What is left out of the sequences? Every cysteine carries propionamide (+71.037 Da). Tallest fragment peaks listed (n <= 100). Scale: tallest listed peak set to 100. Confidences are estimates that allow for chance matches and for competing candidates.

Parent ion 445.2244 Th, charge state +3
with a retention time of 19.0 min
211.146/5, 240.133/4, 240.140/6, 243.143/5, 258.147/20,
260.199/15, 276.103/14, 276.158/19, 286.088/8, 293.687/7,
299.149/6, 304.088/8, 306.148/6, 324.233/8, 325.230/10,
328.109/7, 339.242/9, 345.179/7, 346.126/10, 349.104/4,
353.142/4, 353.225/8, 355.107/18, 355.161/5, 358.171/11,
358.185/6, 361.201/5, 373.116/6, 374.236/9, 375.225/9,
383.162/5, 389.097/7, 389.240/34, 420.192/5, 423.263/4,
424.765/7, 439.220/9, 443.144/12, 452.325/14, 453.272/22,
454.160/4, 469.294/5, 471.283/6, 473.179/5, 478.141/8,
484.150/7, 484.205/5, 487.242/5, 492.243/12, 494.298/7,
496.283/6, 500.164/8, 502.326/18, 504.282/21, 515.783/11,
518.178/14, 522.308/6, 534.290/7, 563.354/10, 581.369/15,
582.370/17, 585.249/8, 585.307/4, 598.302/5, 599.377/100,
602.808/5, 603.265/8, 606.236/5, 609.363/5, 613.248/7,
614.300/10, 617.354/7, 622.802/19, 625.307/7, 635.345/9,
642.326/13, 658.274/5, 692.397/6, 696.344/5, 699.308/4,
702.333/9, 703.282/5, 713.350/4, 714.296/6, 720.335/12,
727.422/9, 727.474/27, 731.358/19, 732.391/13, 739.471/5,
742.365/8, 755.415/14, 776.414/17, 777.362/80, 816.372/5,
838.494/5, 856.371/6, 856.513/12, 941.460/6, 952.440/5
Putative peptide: ECCEKPLLEK
Probability correct: 99%
Modifications: only the fixed ones
Formula: C56H96N14O19S2
Theoretical neutral mass: 1332.6418 Da
Error: +7.2 ppm
Protein: Albumin (ALB, P02768)
Position in protein: 301-310
Taxon: Homo sapiens
Explained peaks:
y5: 599.38
y3: 389.24
y6: 727.47
internal PLLE: 453.27
y2-H2O: 258.15
y2: 276.16
y4: 502.33
y5-H2O: 581.37
internal KPLL: 452.33
a2: 276.10
y7: 856.51
y8²⁺: 515.78
precursor-H2O³⁺: 439.22
internal KPL: 339.24
b2-H2O: 286.09
b3: 478.14
internal CCEK: 606.24
y7-H2O: 838.49
y9²⁺: 602.81

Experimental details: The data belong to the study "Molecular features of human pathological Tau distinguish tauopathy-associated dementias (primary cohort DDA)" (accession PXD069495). Material from Homo sapiens was analysed. Recorded for this sample: material: cerebral cortex; clinical group: Alzheimer disease; extract: sarkosyl-insoluble fraction. The digesting enzyme was trypsin. Instrument = timsTOF Pro.